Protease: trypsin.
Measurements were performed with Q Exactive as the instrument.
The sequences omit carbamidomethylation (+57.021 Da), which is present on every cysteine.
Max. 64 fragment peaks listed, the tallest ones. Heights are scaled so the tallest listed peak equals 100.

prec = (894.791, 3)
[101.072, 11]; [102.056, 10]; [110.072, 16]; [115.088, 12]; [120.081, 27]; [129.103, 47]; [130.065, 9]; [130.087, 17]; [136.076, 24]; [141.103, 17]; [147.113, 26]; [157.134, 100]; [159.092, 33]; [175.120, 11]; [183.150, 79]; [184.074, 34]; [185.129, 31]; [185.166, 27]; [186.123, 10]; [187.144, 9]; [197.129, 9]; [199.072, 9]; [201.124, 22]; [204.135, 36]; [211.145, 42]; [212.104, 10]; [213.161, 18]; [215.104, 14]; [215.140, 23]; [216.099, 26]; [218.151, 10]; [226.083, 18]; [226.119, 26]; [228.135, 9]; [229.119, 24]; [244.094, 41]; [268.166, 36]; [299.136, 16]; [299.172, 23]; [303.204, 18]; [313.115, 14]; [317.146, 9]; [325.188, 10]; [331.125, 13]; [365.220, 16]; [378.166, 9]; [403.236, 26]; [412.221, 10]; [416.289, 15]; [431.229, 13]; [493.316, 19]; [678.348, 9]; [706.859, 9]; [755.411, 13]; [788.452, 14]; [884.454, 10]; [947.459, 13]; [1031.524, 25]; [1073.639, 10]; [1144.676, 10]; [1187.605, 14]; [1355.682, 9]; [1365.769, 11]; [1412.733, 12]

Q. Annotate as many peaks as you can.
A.
  147.113 y1
  218.151 y2
  365.220 y3
  493.316 y4
  755.411 y6
  884.454 y7
  1031.524 y8
  1187.605 y10
  678.348 y12^2
  1412.733 y13
  706.859 y13^2
  185.129 b2
  299.172 b3
  129.103 y1-H2O
  130.087 y1-NH3
  201.124 y2-NH3
  157.134 a2
  226.119 int(GPA)
  228.135 int(AGV)
  299.136 int(SQT-H2O)
  313.115 int(NES-H2O)
  317.146 int(SQT)
  325.188 int(PAGV)
  331.125 int(NES)
  101.072 immonium Q
  102.056 immonium E
  120.081 immonium F
  159.092 immonium W

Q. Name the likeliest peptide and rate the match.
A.
#1 AINESQTILWNGPAGVFEFDKFAK	0.99

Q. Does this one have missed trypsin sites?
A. 1; cleavage was missed after K21.

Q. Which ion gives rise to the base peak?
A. The signal at m/z 157.134 corresponds to a2, namely the first 2 residues (AI), charge 1+, minus CO.

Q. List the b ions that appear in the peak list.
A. b2 and b3.